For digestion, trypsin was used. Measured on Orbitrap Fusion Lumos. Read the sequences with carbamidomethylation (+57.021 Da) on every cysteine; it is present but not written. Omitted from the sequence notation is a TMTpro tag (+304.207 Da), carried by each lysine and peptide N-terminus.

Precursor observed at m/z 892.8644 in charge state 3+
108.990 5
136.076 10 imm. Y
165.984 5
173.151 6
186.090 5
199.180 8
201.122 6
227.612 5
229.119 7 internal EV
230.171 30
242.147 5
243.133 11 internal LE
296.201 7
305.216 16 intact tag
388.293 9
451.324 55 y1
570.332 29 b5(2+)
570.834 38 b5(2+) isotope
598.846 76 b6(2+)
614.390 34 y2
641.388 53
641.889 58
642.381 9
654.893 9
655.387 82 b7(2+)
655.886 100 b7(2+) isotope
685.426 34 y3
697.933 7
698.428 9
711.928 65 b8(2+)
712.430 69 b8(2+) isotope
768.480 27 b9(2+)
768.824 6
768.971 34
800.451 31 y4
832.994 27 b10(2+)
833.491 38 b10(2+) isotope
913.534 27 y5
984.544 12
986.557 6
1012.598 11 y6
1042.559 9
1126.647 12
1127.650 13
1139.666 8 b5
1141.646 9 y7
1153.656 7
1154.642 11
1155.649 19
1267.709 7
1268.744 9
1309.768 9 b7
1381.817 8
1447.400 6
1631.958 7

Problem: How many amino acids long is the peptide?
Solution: The peptide is 16 residues long.

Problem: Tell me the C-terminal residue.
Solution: Lysine, K.

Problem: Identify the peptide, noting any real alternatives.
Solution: KETGDGIILEVLDAYK
Match confidence: 99%

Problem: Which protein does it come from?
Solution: Protein piccolo (Pclo, Q9QYX7), residues 2239 to 2254.

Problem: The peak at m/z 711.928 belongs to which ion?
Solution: m/z 711.928 corresponds to b8(2+), i.e. the first 8 residues (KETGDGII), charge 2+.

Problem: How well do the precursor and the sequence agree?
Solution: From the calculated m/z, 892.8595, an error of +5.5 ppm follows.

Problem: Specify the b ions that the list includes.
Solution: b5, b6, b7, b8, b9 and b10.